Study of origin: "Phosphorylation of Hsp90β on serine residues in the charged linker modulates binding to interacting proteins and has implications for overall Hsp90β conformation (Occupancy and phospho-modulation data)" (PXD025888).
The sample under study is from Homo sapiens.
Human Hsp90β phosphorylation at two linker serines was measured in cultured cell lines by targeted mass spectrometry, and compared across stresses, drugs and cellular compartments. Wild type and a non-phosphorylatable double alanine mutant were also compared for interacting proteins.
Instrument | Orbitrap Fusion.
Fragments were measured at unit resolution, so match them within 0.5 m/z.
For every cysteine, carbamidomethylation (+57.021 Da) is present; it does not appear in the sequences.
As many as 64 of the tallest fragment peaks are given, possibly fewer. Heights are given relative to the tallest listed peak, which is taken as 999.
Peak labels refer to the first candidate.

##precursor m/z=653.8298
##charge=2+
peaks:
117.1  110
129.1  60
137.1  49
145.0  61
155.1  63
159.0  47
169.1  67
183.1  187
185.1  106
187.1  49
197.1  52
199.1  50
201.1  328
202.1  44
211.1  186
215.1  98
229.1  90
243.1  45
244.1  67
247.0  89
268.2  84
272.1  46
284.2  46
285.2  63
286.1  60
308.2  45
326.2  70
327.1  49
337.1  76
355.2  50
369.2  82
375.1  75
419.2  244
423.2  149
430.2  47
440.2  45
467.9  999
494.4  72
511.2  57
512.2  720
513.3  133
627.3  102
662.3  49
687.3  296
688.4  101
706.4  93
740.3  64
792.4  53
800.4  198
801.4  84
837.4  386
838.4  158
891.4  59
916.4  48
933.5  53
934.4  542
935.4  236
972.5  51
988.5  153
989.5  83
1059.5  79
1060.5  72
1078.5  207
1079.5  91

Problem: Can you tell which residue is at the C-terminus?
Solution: The residue is arginine (R).

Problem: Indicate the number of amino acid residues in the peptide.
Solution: 12 residues long.

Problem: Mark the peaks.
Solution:
y1 185.1
y4 512.2
y5 627.3
y6 740.3
y7 837.4
y7^2 419.2
y8 934.4
y8^2 467.9
y9^2 511.2
y10 1078.5
b2 229.1
b3 286.1
y8-H2O 916.4
b2-H2O 211.1
b3-H2O 268.2
b4-H2O 355.2
b7-H2O 662.3
a2 201.1
y4 iso1 513.3
y7 iso1 838.4
y8 iso1 935.4
y10 iso1 1079.5

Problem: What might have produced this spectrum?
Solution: {"EVGSPPLDPTER(+10.01)": "99%"}

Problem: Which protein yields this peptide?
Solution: KIF-binding protein (KIFBP, Q96EK5), residues 175 to 186.

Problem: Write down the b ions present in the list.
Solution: b2 and b3.

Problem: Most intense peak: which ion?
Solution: For m/z 467.9, the assignment is y8^2: the last 8 residues (PPLDPTER), charge 2+.

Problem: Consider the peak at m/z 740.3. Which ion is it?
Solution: The annotation at m/z 740.3 is y6, which stands for the last 6 residues (LDPTER), charge 1+.